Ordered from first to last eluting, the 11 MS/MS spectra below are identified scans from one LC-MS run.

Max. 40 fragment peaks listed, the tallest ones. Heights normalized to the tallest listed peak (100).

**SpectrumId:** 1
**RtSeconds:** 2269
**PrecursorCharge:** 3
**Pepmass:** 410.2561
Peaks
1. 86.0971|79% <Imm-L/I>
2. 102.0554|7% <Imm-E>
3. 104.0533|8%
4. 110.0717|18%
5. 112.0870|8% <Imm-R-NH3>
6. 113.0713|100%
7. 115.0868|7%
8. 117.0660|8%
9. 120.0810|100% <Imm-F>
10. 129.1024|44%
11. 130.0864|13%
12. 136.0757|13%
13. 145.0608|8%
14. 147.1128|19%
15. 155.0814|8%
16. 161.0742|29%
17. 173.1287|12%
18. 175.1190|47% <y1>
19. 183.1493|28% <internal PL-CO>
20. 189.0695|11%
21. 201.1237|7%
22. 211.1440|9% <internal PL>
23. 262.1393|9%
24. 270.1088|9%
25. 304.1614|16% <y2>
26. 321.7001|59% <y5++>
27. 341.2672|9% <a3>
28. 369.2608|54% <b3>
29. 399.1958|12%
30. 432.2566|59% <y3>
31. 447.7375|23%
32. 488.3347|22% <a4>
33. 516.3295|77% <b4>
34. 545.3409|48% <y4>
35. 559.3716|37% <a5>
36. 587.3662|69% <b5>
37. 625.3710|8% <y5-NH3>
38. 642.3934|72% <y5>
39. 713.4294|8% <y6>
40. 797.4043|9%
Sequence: RLVFAPLKER - 0.99
Error: +1.1 ppm
Cleavages seen: 7 of 9
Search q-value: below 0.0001
Protein: Long-chain-fatty-acid--CoA ligase (MXAN_3518, Q1D6L1)

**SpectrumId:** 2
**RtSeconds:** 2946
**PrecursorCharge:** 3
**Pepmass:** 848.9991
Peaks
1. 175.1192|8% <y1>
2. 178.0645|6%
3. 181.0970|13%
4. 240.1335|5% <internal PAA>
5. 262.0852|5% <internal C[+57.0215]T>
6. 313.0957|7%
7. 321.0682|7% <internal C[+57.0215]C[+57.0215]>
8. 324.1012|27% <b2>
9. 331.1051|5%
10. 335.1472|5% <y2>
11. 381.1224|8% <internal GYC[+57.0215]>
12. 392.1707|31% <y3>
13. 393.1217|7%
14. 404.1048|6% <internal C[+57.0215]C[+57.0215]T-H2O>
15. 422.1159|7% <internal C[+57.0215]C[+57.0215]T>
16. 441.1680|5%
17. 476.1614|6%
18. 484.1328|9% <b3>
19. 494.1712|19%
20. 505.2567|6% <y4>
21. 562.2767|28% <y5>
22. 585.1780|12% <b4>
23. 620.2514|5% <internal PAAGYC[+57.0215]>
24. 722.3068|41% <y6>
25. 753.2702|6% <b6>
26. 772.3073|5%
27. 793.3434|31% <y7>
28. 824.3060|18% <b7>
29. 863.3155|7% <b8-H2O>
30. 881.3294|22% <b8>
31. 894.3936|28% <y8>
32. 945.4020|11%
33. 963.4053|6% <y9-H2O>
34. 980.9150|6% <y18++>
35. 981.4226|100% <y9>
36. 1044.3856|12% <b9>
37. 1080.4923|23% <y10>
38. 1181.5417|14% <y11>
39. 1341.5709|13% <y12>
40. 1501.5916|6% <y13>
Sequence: YC[+57.0215]C[+57.0215]TPAAGYC[+57.0215]C[+57.0215]TVSTAC[+57.0215]GLGC[+57.0215]R - 0.99
Error: -1.1 ppm
Cleavages seen: 19 of 21
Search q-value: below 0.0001
Protein: Uncharacterized protein (MXAN_4524, Q1D3T1)

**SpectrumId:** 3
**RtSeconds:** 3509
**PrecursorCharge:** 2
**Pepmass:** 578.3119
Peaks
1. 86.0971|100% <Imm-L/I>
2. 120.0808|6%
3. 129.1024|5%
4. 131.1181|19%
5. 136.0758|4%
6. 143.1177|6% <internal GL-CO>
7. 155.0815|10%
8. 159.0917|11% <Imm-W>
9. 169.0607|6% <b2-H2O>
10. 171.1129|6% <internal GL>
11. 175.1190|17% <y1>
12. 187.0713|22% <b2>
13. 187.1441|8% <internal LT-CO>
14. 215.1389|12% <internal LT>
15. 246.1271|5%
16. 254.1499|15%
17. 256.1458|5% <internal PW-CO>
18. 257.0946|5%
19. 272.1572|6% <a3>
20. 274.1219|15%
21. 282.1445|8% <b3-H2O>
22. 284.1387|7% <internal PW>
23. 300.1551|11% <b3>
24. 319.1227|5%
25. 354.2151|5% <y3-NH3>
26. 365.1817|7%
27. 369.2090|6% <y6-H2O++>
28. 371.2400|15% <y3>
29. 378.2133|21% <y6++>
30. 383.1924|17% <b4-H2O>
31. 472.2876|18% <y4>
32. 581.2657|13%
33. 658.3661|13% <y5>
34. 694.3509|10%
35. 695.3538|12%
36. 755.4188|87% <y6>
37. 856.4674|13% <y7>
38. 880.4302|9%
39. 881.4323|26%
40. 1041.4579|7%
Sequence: EGLTPWTPVR - 0.99
Error: +0.7 ppm
Cleavages seen: 7 of 9
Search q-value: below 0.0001
Protein: Peptidase, M20 (Glutamate carboxypeptidase) family (MXAN_0543, Q1DEW1)

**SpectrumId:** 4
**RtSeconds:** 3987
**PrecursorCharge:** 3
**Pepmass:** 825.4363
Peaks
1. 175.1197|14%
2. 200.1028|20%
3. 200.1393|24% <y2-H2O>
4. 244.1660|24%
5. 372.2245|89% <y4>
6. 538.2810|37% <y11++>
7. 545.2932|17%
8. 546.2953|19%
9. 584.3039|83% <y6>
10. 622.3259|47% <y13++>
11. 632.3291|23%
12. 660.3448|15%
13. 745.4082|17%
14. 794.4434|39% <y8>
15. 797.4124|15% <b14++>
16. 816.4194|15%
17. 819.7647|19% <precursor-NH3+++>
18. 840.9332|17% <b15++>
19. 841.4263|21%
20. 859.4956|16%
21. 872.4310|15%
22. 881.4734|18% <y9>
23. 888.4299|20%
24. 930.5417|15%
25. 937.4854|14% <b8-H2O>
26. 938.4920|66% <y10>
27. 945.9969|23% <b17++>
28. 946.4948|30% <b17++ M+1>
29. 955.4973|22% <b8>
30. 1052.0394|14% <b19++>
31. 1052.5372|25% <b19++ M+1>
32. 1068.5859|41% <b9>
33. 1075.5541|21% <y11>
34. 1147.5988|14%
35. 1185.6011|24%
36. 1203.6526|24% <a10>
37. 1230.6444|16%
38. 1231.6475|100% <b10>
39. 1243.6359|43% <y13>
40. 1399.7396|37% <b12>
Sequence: LRDWPVSTLYPAHGSPIPDGPAK - 0.90
Error: +4.7 ppm
Cleavages seen: 9 of 22
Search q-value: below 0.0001
Protein: Metallo-beta-lactamase family protein (MXAN_5949, Q1CZT7)

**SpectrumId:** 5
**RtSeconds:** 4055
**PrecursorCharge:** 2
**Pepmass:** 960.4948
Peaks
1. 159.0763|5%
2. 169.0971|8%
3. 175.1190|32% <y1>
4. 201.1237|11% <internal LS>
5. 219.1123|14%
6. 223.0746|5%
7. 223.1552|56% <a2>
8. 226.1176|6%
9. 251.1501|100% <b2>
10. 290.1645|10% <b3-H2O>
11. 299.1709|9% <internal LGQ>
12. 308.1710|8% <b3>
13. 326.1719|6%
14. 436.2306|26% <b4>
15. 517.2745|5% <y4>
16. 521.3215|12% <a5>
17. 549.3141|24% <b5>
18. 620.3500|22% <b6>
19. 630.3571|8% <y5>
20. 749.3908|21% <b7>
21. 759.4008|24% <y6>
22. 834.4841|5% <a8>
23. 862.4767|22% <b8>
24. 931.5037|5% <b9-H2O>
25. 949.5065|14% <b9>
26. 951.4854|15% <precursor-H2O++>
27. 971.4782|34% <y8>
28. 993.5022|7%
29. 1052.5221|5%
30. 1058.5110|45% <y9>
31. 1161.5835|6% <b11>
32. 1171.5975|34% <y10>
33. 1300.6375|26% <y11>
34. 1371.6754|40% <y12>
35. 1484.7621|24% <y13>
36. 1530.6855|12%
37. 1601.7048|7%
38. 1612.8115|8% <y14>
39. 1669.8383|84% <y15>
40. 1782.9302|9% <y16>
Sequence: HLGQLAELSPDELVQDR - 0.99
Error: +0.1 ppm
Cleavages seen: 13 of 16
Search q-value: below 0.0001
Protein: Acetyl-coenzyme A carboxylase carboxyl transferase subunit alpha (accA, Q1D555)

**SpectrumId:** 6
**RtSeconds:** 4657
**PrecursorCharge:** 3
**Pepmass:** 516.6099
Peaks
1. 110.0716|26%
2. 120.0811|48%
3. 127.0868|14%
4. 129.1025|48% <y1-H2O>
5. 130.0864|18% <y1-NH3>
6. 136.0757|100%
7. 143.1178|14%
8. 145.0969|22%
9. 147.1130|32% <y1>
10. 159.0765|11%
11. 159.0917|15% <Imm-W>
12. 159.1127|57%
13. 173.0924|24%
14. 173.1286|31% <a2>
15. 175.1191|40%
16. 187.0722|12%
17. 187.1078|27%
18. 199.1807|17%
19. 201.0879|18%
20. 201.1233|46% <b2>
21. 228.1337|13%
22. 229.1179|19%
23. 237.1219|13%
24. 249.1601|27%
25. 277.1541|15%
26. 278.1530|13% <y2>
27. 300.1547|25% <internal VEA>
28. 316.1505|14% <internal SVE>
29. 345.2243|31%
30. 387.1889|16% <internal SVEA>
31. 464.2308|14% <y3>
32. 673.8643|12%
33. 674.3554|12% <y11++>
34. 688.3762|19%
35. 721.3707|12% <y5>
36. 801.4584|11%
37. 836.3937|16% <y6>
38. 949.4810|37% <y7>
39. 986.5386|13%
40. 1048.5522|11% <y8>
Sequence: LSVEAVLDKEWMK - 0.99
Error: +0.9 ppm
Cleavages seen: 8 of 12
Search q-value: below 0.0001
Protein: Uncharacterized protein (MXAN_6092, Q1CZE6)

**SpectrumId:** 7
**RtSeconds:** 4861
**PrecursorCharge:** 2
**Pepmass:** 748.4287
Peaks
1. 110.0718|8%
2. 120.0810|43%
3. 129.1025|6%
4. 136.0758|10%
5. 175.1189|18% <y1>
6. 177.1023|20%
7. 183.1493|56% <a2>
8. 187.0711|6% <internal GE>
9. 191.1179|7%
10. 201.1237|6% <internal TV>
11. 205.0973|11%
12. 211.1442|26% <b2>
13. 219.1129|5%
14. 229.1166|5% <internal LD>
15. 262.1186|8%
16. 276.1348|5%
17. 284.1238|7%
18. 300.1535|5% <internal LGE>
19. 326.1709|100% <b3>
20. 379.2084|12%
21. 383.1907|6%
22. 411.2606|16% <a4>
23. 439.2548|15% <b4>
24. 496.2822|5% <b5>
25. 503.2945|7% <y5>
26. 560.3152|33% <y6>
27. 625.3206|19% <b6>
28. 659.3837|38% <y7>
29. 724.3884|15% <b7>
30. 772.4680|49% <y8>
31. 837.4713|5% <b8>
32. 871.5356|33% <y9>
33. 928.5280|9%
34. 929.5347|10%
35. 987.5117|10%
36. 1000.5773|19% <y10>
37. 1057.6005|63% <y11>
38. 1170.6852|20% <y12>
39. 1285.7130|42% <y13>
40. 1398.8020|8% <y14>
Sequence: PLDLGEVIVGGTVAR - 0.90; or LDPLGIEVLRQSR - 0.05
Error: +1.5 ppm
Cleavages seen: 11 of 14

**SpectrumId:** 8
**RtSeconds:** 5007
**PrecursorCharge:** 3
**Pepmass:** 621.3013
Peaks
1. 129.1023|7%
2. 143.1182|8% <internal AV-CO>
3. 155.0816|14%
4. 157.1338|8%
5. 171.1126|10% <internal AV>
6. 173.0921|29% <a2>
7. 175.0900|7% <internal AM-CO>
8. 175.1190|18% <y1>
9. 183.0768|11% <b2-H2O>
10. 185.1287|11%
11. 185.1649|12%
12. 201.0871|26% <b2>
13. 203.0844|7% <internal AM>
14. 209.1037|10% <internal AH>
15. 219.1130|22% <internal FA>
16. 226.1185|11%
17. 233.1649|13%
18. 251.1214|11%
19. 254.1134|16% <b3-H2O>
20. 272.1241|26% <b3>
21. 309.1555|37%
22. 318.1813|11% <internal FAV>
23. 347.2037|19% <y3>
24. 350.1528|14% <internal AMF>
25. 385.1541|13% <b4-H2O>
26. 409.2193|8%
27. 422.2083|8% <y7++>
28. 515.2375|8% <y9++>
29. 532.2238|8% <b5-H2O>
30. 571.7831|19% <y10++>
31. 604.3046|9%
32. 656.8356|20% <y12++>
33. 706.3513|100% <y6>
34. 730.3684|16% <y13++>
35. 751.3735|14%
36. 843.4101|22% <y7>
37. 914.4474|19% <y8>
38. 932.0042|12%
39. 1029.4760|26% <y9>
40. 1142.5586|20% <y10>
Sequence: EAAMFAVLDAHPFDATR - 0.99
Error: -0.4 ppm
Cleavages seen: 11 of 16
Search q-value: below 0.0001
Protein: Uncharacterized protein (MXAN_0910, Q1DDV2)

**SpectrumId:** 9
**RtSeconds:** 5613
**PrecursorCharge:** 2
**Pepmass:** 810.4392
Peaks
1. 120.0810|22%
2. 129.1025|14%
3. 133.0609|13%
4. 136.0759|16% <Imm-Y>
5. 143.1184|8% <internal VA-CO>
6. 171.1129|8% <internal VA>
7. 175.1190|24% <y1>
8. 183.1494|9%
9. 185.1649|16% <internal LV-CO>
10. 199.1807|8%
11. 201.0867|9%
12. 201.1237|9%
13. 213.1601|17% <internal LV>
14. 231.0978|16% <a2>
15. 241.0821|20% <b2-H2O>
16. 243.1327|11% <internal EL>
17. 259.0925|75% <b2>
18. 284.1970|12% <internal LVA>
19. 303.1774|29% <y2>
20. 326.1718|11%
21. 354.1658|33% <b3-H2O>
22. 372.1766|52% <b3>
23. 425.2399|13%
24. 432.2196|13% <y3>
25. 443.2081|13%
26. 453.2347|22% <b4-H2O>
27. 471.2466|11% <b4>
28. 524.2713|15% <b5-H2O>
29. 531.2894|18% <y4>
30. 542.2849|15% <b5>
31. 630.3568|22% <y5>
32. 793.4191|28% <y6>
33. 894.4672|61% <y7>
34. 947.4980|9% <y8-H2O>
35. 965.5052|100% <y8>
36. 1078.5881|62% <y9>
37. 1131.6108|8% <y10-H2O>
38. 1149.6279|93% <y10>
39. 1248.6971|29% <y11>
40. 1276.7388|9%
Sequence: EELVALATYVVEQR - 0.99
Error: +4.4 ppm
Cleavages seen: 12 of 13
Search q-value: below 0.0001
Protein: S-adenosyl-L-methionine: L-methionine S-methyltransferase (MXAN_1123, Q1DD90)

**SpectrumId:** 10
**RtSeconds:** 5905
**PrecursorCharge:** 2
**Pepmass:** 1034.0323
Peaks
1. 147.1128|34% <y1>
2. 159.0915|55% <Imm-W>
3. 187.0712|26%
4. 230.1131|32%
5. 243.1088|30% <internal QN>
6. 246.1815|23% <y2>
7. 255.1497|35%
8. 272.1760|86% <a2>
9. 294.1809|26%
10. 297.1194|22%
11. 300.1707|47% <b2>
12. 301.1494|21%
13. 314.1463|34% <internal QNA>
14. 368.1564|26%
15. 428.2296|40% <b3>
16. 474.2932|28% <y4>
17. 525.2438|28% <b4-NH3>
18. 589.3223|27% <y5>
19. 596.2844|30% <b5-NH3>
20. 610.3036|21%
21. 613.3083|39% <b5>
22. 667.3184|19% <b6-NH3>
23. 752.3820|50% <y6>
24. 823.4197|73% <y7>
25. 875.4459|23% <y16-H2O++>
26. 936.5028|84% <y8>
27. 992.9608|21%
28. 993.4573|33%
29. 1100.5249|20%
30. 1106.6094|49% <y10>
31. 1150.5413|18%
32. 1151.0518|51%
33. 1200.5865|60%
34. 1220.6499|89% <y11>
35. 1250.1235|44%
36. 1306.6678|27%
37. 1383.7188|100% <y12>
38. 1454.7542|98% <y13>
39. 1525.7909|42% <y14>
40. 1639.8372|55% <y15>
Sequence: WLQNAAYNAVLAYDEVVK - 0.99
Error: +1.3 ppm
Cleavages seen: 14 of 17
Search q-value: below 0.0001
Protein: Tetratricopeptide repeat protein (MXAN_4870, Q1D2U5)

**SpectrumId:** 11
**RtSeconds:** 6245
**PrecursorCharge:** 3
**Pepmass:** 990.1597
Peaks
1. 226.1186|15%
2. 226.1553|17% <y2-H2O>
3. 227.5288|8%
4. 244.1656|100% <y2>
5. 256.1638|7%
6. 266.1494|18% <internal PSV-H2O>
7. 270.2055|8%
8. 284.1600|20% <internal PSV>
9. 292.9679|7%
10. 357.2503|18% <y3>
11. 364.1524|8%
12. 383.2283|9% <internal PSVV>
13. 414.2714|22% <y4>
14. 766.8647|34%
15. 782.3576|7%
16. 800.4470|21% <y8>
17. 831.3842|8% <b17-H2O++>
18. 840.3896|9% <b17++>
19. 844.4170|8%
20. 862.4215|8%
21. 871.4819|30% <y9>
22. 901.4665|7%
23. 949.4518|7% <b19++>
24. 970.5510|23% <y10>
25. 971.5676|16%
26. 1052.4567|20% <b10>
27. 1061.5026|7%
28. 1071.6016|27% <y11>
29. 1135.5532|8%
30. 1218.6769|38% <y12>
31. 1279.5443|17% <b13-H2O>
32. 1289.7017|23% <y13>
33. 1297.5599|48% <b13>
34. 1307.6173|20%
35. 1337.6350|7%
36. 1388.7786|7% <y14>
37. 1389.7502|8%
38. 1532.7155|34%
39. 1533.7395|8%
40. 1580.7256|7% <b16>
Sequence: GGWSPDHAMLSSAPSVVAFTVADTGIGIPK - 0.90
Error: -7.7 ppm
Cleavages seen: 12 of 29
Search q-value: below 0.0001
Protein: histidine kinase (MXAN_0712, Q1DEE3)

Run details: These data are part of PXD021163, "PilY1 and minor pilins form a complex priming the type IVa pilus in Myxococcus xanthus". The sample material stems from Myxococcus xanthus DK 1622. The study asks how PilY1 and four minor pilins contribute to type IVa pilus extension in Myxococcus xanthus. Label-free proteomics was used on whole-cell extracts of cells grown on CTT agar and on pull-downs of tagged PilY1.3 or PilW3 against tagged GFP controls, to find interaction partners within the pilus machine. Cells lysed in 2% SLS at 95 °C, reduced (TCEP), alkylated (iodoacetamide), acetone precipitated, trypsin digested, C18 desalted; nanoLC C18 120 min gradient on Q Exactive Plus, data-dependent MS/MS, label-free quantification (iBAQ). Sample details: strain: DK1622 derivative. Digestion was done with trypsin.